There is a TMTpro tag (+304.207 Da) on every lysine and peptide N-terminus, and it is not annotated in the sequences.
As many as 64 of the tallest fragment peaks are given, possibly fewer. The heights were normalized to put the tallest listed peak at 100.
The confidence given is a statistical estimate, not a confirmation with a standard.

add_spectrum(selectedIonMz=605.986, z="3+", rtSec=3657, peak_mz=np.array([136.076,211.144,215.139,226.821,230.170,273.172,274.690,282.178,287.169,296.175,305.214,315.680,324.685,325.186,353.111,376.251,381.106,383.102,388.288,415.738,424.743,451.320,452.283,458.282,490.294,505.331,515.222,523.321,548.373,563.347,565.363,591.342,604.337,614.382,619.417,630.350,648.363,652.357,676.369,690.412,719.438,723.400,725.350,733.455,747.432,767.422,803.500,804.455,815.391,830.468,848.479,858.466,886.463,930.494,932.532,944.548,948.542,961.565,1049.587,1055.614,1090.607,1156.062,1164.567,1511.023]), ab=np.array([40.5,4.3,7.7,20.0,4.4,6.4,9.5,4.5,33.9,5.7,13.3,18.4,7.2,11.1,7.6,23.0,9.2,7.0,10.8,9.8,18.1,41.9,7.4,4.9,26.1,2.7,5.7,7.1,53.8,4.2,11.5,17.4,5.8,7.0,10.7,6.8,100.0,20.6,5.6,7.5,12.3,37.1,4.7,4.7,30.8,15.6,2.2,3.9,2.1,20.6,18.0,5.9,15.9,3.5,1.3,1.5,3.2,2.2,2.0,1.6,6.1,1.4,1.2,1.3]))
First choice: FAEAYYN(+0.98)SNK, probability 95%
Chemical formula: C71[13C]14H124N14[15N]4O25
Monoisotopic mass: 1814.9336 Da
Intensity explained: 26%
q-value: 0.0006
Protein match: ATP synthase gamma chain (atpG, Q6MGM6)
Protein's organism: Bdellovibrio bacteriovorus
Observed mass: 1814.936 Da
Annotation:
- 136.076: imm(Y)
- 305.214: intact tag
- 451.320: y1
- 452.283: b1
- 523.321: b2
- 565.363: y2
- 652.357: b3
- 723.400: b4
- 767.422: y4
- 858.466: a5
- 886.463: b5

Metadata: Enzyme: trypsin. Spectra from Orbitrap Fusion Lumos.